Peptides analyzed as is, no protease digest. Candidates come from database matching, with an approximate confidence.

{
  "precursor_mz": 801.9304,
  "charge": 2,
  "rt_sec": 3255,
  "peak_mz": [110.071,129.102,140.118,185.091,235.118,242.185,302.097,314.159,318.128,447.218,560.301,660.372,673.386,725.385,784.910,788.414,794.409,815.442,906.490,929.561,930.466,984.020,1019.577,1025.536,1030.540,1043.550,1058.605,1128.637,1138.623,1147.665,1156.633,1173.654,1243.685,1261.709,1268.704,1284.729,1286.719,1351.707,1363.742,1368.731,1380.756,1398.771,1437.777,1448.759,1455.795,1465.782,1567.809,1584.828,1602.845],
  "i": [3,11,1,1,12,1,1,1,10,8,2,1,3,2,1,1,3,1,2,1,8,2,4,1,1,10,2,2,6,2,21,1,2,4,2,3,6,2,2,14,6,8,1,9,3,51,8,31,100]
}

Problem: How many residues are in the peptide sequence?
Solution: 14 residues.

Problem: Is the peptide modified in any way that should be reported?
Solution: No modification to report.

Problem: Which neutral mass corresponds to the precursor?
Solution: A neutral mass of 1601.846 Da follows from (m/z − 1.00728) × 2.

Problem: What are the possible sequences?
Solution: HPPQIEIDLLKNGE, very high, 99%

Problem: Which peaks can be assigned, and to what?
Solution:
ion	m/z
imm(H)	110.071
b2	235.118
int(LK)	242.185
y3-NH3	302.097
b3-H2O	314.159
y4	447.218
y5	560.301
y6	673.386
y7	788.414
b7	815.442
b8	930.466
b9-H2O	1025.536
y9	1030.540
b9	1043.550
a10	1128.637
b10-H2O	1138.623
b10	1156.633
b11	1284.729
y12-NH3	1351.707
y12	1368.731
b12-H2O	1380.756
b12	1398.771
b13-H2O	1437.777
y13-NH3	1448.759
b13	1455.795
y13	1465.782
p	1602.845

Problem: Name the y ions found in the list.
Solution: y4, y5, y6, y7, y9, y12 and y13.

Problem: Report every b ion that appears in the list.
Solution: b2, b7, b8, b9, b10, b11, b12 and b13.